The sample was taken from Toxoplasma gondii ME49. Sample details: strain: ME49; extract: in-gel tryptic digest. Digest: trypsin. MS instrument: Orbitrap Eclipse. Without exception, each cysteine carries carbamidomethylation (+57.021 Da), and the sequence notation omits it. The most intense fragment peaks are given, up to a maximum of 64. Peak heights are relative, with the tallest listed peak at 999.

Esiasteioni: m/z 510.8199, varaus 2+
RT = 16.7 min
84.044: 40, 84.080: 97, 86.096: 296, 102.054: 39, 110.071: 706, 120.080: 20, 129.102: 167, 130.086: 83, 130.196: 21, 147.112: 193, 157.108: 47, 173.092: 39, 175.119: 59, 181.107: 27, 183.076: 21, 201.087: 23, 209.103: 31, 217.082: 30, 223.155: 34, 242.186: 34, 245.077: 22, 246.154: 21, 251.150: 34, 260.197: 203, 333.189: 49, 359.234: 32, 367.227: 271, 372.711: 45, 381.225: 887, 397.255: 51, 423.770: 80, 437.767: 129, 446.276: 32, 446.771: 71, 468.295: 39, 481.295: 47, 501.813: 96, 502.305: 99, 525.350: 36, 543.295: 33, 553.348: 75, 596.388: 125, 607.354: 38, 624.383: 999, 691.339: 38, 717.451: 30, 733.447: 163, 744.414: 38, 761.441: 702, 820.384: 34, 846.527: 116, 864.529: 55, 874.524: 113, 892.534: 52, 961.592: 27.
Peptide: RPSLVAHIK 99%
Formula: C46H81N15O11; Monoisotopic mass: 1019.6240 Da; Precursor mass error: +1.2 ppm; Matched intensity: 83%; Cleavages seen: 5 of 8; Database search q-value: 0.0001; Measured neutral mass: 1019.625 Da; Order taken from the database: P2-V5
Fragment matches: immonium K-NH3 (84.080) | immonium L/I (86.096) | immonium H (110.071) | y1-H2O (129.102) | y1-NH3 (130.086) | y1 (147.112) | int. AH-CO (181.107) | int. AH (209.103) | int. HI-CO (223.155) | y2-H2O (242.186) | int. HI (251.150) | y2 (260.197) | b7-NH3²⁺ (372.711) | b7²⁺ (381.225) | y3 (397.255) | b8²⁺ (437.767) | y4 (468.295) | precursor-H2O²⁺ (501.813) | precursor-NH3²⁺ (502.305) | a5 (525.350) | b5 (553.348) | a6 (596.388) | b6-NH3 (607.354) | b6 (624.383) | a7 (733.447) | b7-NH3 (744.414) | b7 (761.441) | y8-H2O (846.527) | y8 (864.529) | b8 (874.524)